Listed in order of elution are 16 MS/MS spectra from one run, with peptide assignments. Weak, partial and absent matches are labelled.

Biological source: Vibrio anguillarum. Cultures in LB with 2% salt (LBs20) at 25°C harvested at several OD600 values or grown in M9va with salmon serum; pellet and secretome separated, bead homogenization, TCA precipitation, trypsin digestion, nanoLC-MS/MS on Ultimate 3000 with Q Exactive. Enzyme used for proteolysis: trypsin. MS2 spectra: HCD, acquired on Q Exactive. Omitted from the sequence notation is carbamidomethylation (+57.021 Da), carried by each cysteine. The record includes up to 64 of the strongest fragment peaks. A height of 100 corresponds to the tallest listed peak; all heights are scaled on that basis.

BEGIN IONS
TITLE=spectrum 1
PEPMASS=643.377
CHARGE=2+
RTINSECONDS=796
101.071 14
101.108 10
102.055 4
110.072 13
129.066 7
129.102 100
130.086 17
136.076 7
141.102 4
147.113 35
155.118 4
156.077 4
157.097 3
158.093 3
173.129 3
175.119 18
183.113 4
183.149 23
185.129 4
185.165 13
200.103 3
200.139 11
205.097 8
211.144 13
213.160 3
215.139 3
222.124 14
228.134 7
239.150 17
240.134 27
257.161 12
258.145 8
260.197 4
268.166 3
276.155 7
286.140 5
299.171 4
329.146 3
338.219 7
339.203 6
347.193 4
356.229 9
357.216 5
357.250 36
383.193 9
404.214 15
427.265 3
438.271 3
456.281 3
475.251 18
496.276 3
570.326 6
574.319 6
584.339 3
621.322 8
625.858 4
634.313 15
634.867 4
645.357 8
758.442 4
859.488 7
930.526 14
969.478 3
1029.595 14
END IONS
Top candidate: KQVATLAVAGAEK [very high]
Mods: none
Cleavages seen: 11 of 12
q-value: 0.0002
Neutral mass: 1284.739 Da
Explained peaks: 101.071 Imm-Q, 101.108 a1, 102.055 Imm-E, 129.102 y1-18, 130.086 y1-17, 147.113 y1, 200.103 AGA internal, 228.134 VAG internal, 239.150 b2-18, 240.134 b2-17, 257.161 b2, 258.145 y2-18, 276.155 y2, 299.171 QVA internal, 329.146 AGAE internal, 338.219 b3-18, 339.203 b3-17, 347.193 y3, 356.229 b3, 357.216 ATLA internal, 404.214 y4, 427.265 b4, 475.251 y5, 570.326 b12^2+, 574.319 y6, 634.867 precursor-17^2+, 645.357 y7, 758.442 y8, 859.488 y9, 930.526 y10, 1029.595 y11

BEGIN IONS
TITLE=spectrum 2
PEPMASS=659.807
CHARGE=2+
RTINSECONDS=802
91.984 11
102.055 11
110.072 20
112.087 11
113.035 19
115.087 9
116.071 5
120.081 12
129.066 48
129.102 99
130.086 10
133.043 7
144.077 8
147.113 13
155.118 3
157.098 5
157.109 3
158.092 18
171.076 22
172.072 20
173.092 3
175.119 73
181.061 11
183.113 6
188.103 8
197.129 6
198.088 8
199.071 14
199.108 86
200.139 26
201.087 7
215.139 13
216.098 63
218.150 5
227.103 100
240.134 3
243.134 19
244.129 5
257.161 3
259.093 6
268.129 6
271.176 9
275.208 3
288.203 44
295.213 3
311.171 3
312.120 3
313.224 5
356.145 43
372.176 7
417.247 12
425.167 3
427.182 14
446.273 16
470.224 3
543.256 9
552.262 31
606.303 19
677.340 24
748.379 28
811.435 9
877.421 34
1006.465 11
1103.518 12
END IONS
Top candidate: TNPEEAACGTIR [very high]
Mods: only the fixed ones
Cleavages seen: 9 of 11
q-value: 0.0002
Neutral mass: 1317.599 Da
Explained peaks: 102.055 Imm-E, 112.087 Imm-R-17, 133.043 Imm-C(cam), 157.109 y1-18, 158.092 y1-17, 175.119 y1, 188.103 a2, 198.088 b2-18, 199.071 b2-17, 216.098 b2, 271.176 y2-17, 288.203 y2, 356.145 PEE internal, 425.167 b4-17, 427.182 PEEA internal, 446.273 y4, 543.256 y10-18^2+, 552.262 y10^2+, 606.303 y5, 677.340 y6, 748.379 y7, 877.421 y8, 1006.465 y9, 1103.518 y10

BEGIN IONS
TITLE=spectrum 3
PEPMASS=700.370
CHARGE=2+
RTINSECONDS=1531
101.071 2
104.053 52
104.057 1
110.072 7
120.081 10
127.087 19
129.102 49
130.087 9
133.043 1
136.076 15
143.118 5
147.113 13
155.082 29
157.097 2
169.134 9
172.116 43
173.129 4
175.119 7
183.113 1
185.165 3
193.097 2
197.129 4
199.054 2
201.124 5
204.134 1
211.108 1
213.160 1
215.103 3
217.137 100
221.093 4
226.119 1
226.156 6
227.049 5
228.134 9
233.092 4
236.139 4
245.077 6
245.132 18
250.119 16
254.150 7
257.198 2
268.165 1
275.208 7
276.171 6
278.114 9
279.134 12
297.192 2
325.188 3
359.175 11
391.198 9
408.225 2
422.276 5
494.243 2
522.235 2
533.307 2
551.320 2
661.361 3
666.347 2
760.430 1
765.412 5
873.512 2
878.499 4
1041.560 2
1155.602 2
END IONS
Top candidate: MINYLVDEFKK [very high]
Mods: none
Cleavages seen: 9 of 10
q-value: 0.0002
Neutral mass: 1398.725 Da
Explained peaks: 104.053 Imm-M, 120.081 Imm-F, 129.102 y1-18, 130.087 y1-17, 136.076 Imm-Y, 147.113 y1, 185.165 LV-28 internal, 213.160 LV internal, 215.103 VD internal, 217.137 a2, 228.134 IN internal, 245.077 DE internal, 245.132 b2, 250.119 NY-28 internal, 257.198 y2-18, 275.208 y2, 276.171 FK internal, 278.114 NY internal, 359.175 b3, 391.198 INY internal, 422.276 y3, 494.243 a4, 522.235 b4, 533.307 y4-18, 551.320 y4, 666.347 y5, 765.412 y6, 878.499 y7, 1041.560 y8, 1155.602 y9

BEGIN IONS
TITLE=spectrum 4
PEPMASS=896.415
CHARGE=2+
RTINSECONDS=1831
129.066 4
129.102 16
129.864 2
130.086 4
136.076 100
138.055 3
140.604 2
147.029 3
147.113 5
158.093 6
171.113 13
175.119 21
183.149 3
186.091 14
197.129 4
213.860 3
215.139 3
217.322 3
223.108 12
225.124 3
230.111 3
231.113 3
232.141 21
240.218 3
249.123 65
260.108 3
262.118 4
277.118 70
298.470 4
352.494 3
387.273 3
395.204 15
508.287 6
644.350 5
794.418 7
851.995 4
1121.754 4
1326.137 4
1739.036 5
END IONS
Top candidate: FELGSYEGDSAQLYGR [high]
Mods: none
Cleavages seen: 6 of 15
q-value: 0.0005
Neutral mass: 1790.815 Da
Explained peaks: 136.076 Imm-Y, 158.093 y1-17, 171.113 LG internal, 175.119 y1, 232.141 y2, 249.123 a2, 277.118 b2, 395.204 y3, 508.287 y4, 794.418 y7

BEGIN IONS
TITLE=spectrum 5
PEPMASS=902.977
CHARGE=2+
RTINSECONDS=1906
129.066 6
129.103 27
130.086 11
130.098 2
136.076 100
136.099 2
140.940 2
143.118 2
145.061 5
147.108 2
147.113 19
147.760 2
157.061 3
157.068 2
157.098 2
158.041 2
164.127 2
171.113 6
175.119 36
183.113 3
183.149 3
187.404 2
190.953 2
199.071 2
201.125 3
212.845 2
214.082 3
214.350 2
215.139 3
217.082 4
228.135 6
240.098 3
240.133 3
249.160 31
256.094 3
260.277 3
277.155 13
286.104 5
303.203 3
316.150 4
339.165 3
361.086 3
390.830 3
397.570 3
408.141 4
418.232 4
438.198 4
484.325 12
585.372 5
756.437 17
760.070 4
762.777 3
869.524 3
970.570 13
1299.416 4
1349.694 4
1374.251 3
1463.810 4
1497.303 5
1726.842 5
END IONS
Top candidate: IYEDNSLTIGNTPLVR [high]
Mods: none
Cleavages seen: 7 of 15
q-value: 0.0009
Neutral mass: 1803.939 Da
Explained peaks: 136.076 Imm-Y, 143.118 IG-28 internal, 171.113 IG internal, 175.119 y1, 183.113 SL-18 internal, 201.125 SL internal, 215.139 LT internal, 249.160 a2, 277.155 b2, 408.141 YED internal, 484.325 y4, 585.372 y5, 756.437 y7, 869.524 y8, 970.570 y9

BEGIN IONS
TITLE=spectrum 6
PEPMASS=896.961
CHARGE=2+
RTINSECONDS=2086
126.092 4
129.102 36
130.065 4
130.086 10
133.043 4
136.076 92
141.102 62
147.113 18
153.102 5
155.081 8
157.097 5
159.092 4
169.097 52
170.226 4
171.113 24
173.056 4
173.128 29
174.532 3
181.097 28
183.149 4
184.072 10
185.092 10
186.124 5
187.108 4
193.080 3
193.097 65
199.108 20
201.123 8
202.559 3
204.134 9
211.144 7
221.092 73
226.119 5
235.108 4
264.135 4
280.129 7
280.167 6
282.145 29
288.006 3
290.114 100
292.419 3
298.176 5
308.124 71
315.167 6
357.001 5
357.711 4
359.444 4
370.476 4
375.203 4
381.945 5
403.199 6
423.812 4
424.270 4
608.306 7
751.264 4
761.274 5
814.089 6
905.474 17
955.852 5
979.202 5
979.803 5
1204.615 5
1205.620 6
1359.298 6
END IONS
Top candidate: GYSLPAPTTPSLFEQGK [high]
Mods: none
Cleavages seen: 7 of 16
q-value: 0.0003
Neutral mass: 1791.907 Da
Explained peaks: 129.102 y1-18, 130.086 y1-17, 136.076 Imm-Y, 141.102 PA-28 internal, 147.113 y1, 157.097 PS-28 internal, 169.097 PA internal, 171.113 PT-28 internal, 173.128 SL-28 internal, 181.097 PT-18 internal, 183.149 LP-28 internal, 185.092 PS internal, 186.124 y2-18, 187.108 y2-17, 193.097 a2, 199.108 PT internal, 201.123 SL internal, 204.134 y2, 211.144 LP internal, 221.092 b2, 280.129 a3, 280.167 SLP-18 internal, 290.114 b3-18, 298.176 SLP internal, 308.124 b3, 315.167 y3-17, 403.199 b4-18, 608.306 y5, 905.474 y8, 1204.615 y11, 1205.620 y11 isotope

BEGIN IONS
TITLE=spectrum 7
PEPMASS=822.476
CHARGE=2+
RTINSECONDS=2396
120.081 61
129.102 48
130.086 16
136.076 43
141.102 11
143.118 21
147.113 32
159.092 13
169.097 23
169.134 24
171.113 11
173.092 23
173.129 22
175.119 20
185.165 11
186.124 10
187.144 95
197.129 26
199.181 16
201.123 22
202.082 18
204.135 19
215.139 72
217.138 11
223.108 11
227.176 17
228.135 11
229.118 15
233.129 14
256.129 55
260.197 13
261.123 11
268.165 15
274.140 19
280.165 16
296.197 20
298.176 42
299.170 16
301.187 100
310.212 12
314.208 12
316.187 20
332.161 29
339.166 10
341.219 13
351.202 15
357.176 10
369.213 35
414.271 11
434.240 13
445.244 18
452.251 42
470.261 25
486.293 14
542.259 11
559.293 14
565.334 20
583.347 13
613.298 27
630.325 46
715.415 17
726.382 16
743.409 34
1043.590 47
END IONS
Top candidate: TLTATLPAYLNALPGK [high]
Mods: none
Cleavages seen: 7 of 15
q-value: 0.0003
Neutral mass: 1642.937 Da
Explained peaks: 129.102 y1-18, 130.086 y1-17, 136.076 Imm-Y, 147.113 y1, 186.124 y2-18, 187.144 a2, 197.129 b2-18, 204.135 y2, 215.139 b2, 256.129 TAT-18 internal, 268.165 LPG internal, 274.140 TAT internal, 298.176 b3-18, 299.170 LNA internal, 301.187 y3, 316.187 b3, 332.161 PAY internal, 369.213 b4-18, 414.271 y4, 445.244 LPAY internal, 470.261 b5-18, 583.347 b6-18, 630.325 PAYLNA internal, 1043.590 y10

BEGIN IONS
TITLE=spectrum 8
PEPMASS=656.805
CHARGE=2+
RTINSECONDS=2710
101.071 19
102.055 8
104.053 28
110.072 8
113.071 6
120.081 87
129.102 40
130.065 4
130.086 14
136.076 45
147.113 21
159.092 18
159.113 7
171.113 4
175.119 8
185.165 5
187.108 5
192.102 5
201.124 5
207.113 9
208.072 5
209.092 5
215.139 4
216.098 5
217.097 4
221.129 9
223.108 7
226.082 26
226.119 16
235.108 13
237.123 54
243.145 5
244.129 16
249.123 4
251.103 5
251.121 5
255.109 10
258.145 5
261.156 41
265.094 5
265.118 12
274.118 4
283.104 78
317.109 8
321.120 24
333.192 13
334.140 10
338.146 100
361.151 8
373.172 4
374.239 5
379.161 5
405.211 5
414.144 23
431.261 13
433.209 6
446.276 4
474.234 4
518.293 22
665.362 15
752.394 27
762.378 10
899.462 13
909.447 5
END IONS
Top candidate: [Gln->pyro-Glu]-QNGMFSFSGLNK [very high]
Mods: cyclisation to pyroglutamate on the N-terminus
Cleavages seen: 10 of 11
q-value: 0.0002
Neutral mass: 1311.595 Da
Explained peaks: 101.071 Imm-Q, 104.053 Imm-M, 120.081 Imm-F, 129.102 y1-18, 130.086 y1-17, 147.113 y1, 171.113 GL internal, 207.113 FS-28 internal, 208.072 b2-18, 217.097 FS-18 internal, 226.082 b2, 235.108 FS internal, 243.145 y2-18, 244.129 y2-17, 255.109 a3, 258.145 SGL internal, 261.156 y2, 265.094 b3-18, 283.104 b3, 374.239 y3, 379.161 SFSG internal, 405.211 FSGL internal, 414.144 b4, 431.261 y4, 518.293 y5, 665.362 y6, 752.394 y7, 899.462 y8

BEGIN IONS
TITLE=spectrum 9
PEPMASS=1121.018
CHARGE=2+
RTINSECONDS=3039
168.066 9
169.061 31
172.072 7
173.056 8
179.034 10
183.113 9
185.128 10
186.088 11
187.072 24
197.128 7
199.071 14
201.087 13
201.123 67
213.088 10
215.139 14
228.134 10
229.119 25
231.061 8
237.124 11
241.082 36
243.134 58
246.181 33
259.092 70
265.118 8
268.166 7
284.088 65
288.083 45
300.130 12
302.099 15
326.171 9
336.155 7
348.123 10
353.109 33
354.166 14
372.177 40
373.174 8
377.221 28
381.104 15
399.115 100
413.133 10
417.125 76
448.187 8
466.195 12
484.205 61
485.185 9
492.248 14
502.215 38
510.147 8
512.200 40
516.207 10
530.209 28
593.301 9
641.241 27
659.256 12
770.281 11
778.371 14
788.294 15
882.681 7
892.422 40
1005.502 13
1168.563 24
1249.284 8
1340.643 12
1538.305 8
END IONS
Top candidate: EGDDIEELATYINGQTDMVK [very high]
Mods: none
Cleavages seen: 15 of 19
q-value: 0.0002
Neutral mass: 2240.021 Da
Explained peaks: 169.061 b2-18, 172.072 NG internal, 173.056 GD internal, 185.128 LA internal, 186.088 GQ internal, 187.072 b2, 201.123 DI-28 internal, 215.139 IE-28 internal, 228.134 IN internal, 229.119 DI internal, 231.061 DD internal, 237.124 TY-28 internal, 241.082 EE-18 internal, 243.134 IE internal, 246.181 y2, 259.092 EE internal, 265.118 TY internal, 284.088 b3-18, 288.083 GDD internal, 300.130 NGQ internal, 302.099 b3, 336.155 ATY internal, 348.123 TDM internal, 354.166 IEE-18 internal, 372.177 IEE internal, 377.221 y3, 399.115 b4-18, 417.125 b4, 492.248 y4, 502.215 a5, 512.200 b5-18, 530.209 b5, 593.301 y5, 641.241 b6-18, 659.256 b6, 770.281 b7-18, 778.371 y7, 788.294 b7, 892.422 y8, 1005.502 y9, 1168.563 y10, 1340.643 y12

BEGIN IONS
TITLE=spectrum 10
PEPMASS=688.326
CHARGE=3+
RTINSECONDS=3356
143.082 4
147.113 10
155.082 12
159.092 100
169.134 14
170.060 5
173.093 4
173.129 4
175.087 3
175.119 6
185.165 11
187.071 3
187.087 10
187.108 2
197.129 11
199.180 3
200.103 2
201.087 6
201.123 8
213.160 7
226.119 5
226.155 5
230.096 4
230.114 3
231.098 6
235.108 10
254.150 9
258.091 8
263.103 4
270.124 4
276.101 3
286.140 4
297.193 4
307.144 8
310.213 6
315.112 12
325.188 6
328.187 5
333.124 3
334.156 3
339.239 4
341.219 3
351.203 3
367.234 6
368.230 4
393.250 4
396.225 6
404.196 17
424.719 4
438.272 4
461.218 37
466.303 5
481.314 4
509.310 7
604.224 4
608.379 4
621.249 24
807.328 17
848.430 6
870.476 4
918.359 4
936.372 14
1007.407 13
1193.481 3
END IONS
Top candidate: AAGPVLVDFWAEWCGPCK [very high]
Mods: only the fixed ones
Cleavages seen: 14 of 17
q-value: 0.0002
Neutral mass: 2061.956 Da
Explained peaks: 143.082 b2, 147.113 y1, 155.082 GP internal, 159.092 Imm-W, 169.134 PV-28 internal, 173.093 AE-28 internal, 185.165 VL-28 internal, 197.129 PV internal, 200.103 b3, 201.087 AE internal, 213.160 VL internal, 226.119 AGP internal, 230.096 PC-28 internal, 235.108 DF-28 internal, 254.150 GPV internal, 258.091 PC internal, 263.103 DF internal, 307.144 y2, 310.213 PVL internal, 315.112 CGP internal, 325.188 AGPV internal, 328.187 LVD internal, 334.156 FW internal, 367.234 GPVL internal, 368.230 a5, 396.225 b5, 404.196 y3, 461.218 y4, 481.314 a6, 509.310 b6, 604.224 y5-17, 608.379 b7, 621.249 y5, 807.328 y6, 870.476 b9, 918.359 y7-18, 936.372 y7, 1007.407 y8, 1193.481 y9

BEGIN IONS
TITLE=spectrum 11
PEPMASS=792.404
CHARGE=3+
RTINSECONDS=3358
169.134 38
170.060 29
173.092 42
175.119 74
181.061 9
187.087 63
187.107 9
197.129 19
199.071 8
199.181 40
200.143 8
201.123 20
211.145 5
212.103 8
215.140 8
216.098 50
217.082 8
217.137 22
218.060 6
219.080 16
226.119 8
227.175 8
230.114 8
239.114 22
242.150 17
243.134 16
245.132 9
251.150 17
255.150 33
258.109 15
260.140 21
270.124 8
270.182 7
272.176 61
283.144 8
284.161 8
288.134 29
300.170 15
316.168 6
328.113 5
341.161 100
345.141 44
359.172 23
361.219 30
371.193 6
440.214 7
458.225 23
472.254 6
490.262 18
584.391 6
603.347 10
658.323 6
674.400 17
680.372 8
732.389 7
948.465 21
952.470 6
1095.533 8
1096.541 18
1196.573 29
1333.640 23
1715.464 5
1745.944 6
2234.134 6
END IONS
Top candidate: ATWLSQELLHTFSEEIESVR [very high]
Mods: none
Cleavages seen: 12 of 19
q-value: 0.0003
Neutral mass: 2374.190 Da
Explained peaks: 173.092 b2, 175.119 y1, 341.161 b3-18, 345.141 SQE internal, 359.172 b3, 361.219 y3, 371.193 QEL internal, 458.225 LSQE internal, 472.254 b4, 490.262 y4, 603.347 y5, 658.323 y11-18^2+, 732.389 y6, 948.465 y8, 952.470 y16^2+, 1095.533 y9, 1196.573 y10, 1333.640 y11

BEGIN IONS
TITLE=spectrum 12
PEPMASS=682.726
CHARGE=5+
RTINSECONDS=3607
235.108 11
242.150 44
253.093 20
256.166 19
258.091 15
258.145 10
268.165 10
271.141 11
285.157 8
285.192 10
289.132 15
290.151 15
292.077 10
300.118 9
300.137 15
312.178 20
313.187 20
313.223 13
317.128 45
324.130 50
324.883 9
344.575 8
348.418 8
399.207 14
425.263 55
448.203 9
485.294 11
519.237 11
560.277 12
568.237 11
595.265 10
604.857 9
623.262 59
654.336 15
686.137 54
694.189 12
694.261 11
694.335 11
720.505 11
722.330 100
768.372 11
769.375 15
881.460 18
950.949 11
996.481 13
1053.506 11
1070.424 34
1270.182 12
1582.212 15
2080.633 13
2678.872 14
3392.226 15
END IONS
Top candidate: DAHPMAVMCGVVGALAAFYHDSLDINNDIHR [high]
Mods: only the fixed ones
Cleavages seen: 11 of 30
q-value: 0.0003
Neutral mass: 3408.594 Da
Explained peaks: 242.150 GAL internal, 256.166 GVV internal, 290.151 AAF internal, 300.137 PMA internal, 312.178 y2, 313.187 GVVG internal, 317.128 CGV internal, 324.130 b3, 399.207 PMAV internal, 425.263 y3, 519.237 AFYH internal, 595.265 a6, 623.262 b6, 654.336 y5, 694.335 a7, 722.330 b7, 768.372 y6, 881.460 y7, 950.949 y16^2+, 996.481 y8, 1070.424 b10

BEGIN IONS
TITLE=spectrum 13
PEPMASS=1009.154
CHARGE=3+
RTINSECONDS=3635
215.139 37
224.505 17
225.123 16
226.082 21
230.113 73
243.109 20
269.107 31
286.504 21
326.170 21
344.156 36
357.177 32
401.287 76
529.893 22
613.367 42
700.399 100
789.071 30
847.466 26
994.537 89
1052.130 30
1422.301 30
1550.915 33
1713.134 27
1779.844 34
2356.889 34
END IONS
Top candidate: MHGLGNDFMVVDCITQNVFFSPDLIR [low]
Neutral mass: 3024.440 Da
Explained peaks: 215.139 IT internal, 230.113 TQ internal, 243.109 QN internal, 269.107 b2, 326.170 PDL internal, 344.156 TQN internal, 401.287 y3, 613.367 y5, 700.399 y6, 847.466 y7, 994.537 y8

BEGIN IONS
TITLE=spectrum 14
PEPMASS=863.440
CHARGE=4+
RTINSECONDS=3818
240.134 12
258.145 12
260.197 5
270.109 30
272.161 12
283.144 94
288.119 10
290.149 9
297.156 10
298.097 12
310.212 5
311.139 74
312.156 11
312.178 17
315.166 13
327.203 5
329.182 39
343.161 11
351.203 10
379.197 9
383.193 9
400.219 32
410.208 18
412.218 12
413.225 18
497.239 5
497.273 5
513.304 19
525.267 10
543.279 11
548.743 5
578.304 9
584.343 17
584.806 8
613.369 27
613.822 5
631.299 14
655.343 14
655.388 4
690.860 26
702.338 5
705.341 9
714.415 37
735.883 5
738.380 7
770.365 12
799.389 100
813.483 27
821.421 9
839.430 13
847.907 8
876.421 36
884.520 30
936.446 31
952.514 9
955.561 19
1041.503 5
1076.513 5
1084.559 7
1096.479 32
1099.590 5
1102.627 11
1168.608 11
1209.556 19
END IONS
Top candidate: YFVSQLTLFSLAESLGGVESLICHPASMTHR [very high]
Mods: only the fixed ones
Cleavages seen: 19 of 30
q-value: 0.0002
Neutral mass: 3449.731 Da
Explained peaks: 240.134 SLG-18 internal, 258.145 SLG internal, 270.109 AES-18 internal, 272.161 SLA internal, 283.144 a2, 288.119 AES internal, 297.156 VSQ-18 internal, 298.097 CH internal, 311.139 b2, 312.178 y2, 315.166 VSQ internal, 327.203 LGGV internal, 329.182 SQL internal, 343.161 y6-17^2+, 410.208 b3, 413.225 y3, 497.239 b4, 548.743 y9^2+, 631.299 y5, 702.338 y6, 705.341 y12^2+, 738.380 b6, 799.389 y7, 821.421 b7-18, 839.430 b7, 847.907 y15^2+, 876.421 y16^2+, 936.446 y8, 952.514 b8, 1076.513 y20^2+, 1096.479 y9, 1099.590 b9, 1168.608 b10-18, 1209.556 y10

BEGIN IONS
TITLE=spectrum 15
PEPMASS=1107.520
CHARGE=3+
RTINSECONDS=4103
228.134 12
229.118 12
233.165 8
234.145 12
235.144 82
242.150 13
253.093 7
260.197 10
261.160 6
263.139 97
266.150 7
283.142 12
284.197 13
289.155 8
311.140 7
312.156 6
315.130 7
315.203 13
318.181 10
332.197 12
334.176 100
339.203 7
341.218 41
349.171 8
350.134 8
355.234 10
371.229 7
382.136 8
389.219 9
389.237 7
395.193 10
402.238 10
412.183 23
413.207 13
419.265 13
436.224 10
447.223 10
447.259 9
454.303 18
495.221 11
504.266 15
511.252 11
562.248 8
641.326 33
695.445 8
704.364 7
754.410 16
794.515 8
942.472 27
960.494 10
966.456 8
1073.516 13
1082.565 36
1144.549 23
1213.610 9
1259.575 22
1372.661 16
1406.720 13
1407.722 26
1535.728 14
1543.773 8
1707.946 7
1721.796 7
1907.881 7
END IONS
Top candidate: YVALFGLGDQEGYGEWYLDAMGMLHDELK [very high]
Mods: none
Cleavages seen: 16 of 28
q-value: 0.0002
Neutral mass: 3319.538 Da
Explained peaks: 228.134 GLG internal, 229.118 LD internal, 233.165 LF-28 internal, 235.144 a2, 253.093 HD internal, 260.197 y2, 261.160 LF internal, 263.139 b2, 284.197 VAL internal, 315.130 QEG internal, 318.181 LFG internal, 332.197 ALF internal, 334.176 b3, 350.134 EGY internal, 371.229 y3-18, 382.136 HDE internal, 389.219 ALFG internal, 389.237 y3, 419.265 a4, 447.259 b4, 495.221 LHDE internal, 504.266 y4, 641.326 y5, 754.410 y6, 942.472 y8, 1073.516 y9, 1144.549 y10, 1259.575 y11, 1372.661 y12, 1535.728 y13, 1721.796 y14, 1907.881 y16

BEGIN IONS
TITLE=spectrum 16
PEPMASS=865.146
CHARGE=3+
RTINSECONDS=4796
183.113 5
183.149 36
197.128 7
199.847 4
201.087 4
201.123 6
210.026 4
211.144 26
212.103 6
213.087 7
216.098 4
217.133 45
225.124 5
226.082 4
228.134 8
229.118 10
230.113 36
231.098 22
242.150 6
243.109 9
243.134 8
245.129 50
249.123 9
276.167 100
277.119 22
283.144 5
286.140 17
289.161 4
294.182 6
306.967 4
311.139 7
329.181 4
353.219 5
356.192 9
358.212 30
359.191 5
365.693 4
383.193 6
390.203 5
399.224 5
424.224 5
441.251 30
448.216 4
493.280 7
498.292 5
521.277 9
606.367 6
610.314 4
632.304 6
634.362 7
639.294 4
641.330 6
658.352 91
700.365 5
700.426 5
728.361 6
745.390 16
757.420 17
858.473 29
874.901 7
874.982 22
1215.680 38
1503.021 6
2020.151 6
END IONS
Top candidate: FEIQNIPIFYLPFLTVPIGDTR [high]
Mods: none
Cleavages seen: 10 of 21
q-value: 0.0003
Neutral mass: 2592.416 Da
Explained peaks: 216.098 y4-17^2+, 249.123 a2, 276.167 y2, 277.119 b2, 286.140 IGD internal, 356.192 IQN internal, 358.212 PIF internal, 383.193 PIGD internal, 390.203 b3, 424.224 IFY internal, 448.216 y4, 521.277 PIFY internal, 632.304 b5, 634.362 PIFYL internal, 641.330 y6-17, 658.352 y6, 728.361 b6-17, 745.390 b6, 757.420 y7, 858.473 y8, 1215.680 y11